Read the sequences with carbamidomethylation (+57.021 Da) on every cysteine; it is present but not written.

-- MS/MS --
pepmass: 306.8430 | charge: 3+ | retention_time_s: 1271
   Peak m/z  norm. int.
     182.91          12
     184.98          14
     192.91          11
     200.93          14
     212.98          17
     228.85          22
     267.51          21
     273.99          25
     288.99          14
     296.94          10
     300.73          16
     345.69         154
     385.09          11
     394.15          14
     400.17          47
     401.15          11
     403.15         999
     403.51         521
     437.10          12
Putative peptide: LDRPYVR
How sure: secure, 99%
Modifications: none | Theoretical neutral mass: 917.5083 Da | Precursor error: -1.2 ppm | Matched intensity: 63% | Bonds covered: 4 of 6 | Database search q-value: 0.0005 | Order not fixed by the main ion series: P4-Y5, V6-R7
Matched peaks:
403.15  y6++
345.69  y5++
273.99  y2+
228.85  b2+
267.51  y4++

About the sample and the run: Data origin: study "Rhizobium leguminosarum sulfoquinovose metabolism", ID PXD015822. Species sampled: Rhizobium cf. leguminosarum. The protease used was trypsin. Instrument: LTQ Orbitrap Elite; fragmentation: CID. Low-resolution MS/MS; allow 0.5 m/z on fragment masses.